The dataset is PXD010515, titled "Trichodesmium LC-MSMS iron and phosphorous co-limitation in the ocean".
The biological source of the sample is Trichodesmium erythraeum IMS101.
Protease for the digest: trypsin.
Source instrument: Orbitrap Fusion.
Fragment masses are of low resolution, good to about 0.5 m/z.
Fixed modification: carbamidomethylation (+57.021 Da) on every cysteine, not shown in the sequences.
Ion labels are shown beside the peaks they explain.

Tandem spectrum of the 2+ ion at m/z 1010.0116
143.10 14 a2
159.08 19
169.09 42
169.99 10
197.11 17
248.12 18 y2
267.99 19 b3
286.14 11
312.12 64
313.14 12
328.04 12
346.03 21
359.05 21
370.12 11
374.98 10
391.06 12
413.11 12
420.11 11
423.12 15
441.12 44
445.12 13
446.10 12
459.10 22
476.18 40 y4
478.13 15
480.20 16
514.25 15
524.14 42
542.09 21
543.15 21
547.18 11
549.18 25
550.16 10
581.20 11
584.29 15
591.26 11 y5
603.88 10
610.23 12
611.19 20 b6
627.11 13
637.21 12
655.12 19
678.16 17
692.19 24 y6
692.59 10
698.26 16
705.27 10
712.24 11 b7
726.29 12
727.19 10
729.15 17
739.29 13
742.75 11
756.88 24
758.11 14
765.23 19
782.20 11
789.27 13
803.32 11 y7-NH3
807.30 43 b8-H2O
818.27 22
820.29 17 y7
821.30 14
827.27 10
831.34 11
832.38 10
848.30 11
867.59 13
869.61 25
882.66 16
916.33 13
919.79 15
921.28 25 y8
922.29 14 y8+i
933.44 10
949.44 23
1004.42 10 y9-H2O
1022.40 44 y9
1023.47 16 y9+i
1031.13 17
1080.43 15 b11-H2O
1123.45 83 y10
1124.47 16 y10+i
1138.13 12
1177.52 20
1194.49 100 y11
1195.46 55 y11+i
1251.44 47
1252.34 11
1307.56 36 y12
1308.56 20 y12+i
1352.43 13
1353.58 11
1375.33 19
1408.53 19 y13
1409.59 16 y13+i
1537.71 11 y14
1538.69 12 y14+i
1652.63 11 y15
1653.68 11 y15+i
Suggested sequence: GIPVDETLATTTQTDVETK 99%
Elemental formula: C85H143N21O35; Theoretical neutral mass: 2018.0055 Da; Share of listed intensity explained: 38%; Cleavages seen: 14 of 18; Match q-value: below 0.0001; Stretches of unproven order: G1-P3, V16-E17, T18-K19